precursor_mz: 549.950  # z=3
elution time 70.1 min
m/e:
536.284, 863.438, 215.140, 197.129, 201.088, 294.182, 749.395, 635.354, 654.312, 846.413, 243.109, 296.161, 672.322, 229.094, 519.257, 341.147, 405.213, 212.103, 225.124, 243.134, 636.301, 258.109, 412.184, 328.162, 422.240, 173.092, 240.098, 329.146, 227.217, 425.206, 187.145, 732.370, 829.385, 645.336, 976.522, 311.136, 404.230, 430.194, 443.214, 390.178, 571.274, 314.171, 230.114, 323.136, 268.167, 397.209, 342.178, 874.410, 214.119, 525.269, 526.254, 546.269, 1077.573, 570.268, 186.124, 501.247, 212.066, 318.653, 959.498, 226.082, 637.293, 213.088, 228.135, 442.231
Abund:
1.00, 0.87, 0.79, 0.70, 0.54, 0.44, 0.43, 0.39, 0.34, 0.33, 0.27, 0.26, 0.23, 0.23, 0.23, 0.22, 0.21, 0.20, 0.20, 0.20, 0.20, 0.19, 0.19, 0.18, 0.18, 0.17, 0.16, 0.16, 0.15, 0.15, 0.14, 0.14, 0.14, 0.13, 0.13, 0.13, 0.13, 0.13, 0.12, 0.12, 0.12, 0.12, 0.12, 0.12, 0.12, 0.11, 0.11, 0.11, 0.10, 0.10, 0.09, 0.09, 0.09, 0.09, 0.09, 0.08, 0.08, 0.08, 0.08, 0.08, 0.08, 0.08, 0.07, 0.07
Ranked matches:
1. ELAEQTLNNVNQFK (firm)
Modifications: none | Formula: C71H114N20O25 | Explained intensity: 76% | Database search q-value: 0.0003 | Species: Danio rerio | Neutral mass: 1646.828 Da
Peaks accounted for: 173.092 internal AE-CO, 186.124 internal NV-CO, 201.088 internal AE, 212.103 internal QT-H2O, 214.119 internal NV, 215.140 a2, 225.124 b2-H2O, 228.135 internal LN, 229.094 internal NN, 230.114 internal QT, 240.098 internal EQ-H2O, 243.109 internal NQ, 243.134 b2, 258.109 internal EQ, 294.182 y2, 296.161 b3-H2O, 311.136 internal AEQ-H2O, 314.171 b3, 328.162 internal NNV, 329.146 internal AEQ, 342.178 internal LNN, 390.178 internal NQF, 404.230 y3-H2O, 405.213 y3-NH3, 422.240 y3, 425.206 b4-H2O, 430.194 internal AEQT, 442.231 internal LAEQ, 443.214 b4, 519.257 y4-NH3, 536.284 y4, 571.274 b5, 635.354 y5, 654.312 b6-H2O, 672.322 b6, 732.370 y6-NH3, 749.395 y6, 846.413 y7-NH3, 863.438 y7, 959.498 y8-NH3, 976.522 y8, 1077.573 y9

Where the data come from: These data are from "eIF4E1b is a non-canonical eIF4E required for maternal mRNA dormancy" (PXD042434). The biological material was derived from Danio rerio. Digestion of the proteins employed trypsin. Frag. method: HCD.